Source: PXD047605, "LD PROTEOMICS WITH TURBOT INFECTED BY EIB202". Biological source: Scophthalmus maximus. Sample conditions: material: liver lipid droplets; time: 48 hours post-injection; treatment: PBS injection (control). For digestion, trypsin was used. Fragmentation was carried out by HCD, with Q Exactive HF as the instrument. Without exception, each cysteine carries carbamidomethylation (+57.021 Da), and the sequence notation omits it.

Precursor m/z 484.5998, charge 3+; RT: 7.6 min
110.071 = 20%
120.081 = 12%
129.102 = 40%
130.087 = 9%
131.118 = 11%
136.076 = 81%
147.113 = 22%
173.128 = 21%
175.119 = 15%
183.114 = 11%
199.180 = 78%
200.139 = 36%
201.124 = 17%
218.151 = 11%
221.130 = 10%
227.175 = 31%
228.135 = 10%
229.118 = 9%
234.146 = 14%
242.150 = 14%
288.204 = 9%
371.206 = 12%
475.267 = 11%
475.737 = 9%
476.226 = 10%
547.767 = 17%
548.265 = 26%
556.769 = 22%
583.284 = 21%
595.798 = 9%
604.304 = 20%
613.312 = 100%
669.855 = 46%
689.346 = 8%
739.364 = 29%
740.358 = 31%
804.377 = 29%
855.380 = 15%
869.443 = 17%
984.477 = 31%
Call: ILLQDGTKPDHSK
Estimated probability: 99%
Formula: C63H106N18O21; Precursor mass error: -0.3 ppm; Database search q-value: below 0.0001; Neutral mass: 1450.778 Da
Fragment matches:
- imm(H), 110.071
- y1-H2O, 129.102
- y1-NH3, 130.087
- y1, 147.113
- a2, 199.180
- b2, 227.175
- y2, 234.146
- LQ internal, 242.150
- y3, 371.206
- b9-NH3^2+, 475.267
- y10-H2O^2+, 547.767
- y10^2+, 556.769
- y5, 583.284
- y11-H2O^2+, 604.304
- y11^2+, 613.312
- y12^2+, 669.855
- y8, 869.443
- y9, 984.477